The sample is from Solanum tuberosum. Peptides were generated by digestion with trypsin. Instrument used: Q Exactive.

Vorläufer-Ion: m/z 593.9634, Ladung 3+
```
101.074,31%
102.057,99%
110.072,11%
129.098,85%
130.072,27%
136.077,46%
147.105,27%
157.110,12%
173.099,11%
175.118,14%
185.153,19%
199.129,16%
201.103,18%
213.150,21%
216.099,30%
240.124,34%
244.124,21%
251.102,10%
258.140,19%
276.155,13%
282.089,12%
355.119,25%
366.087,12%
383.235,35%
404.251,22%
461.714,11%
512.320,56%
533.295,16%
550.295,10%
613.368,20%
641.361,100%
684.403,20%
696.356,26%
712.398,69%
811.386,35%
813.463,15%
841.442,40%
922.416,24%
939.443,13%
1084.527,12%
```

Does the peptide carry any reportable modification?
Modifications to report: none.

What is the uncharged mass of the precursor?
The expression (m/z − 1.00728) × 3 evaluates to 1778.868 Da.

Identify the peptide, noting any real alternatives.
RLLEEAEQDYEKEK (confidence 0.99)

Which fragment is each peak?
276.155,y2
404.251,y3
533.295,y4
696.356,y5
811.386,y6
939.443,y7
512.320,b4
641.361,b5
712.398,b6
841.442,b7
1084.527,b9
922.416,y7-NH3
461.714,y7-NH3²⁺
613.368,a5
684.403,a6
102.057,E immonium
136.077,Y immonium

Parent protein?
RuBisCO large subunit-binding protein subunit beta, chloroplastic (KY290_019231, A0ABQ7VGG2), residues 410 to 423; the same sequence is also encoded elsewhere (other genes: 1).

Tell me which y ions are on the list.
y2, y3, y4, y5, y6 and y7.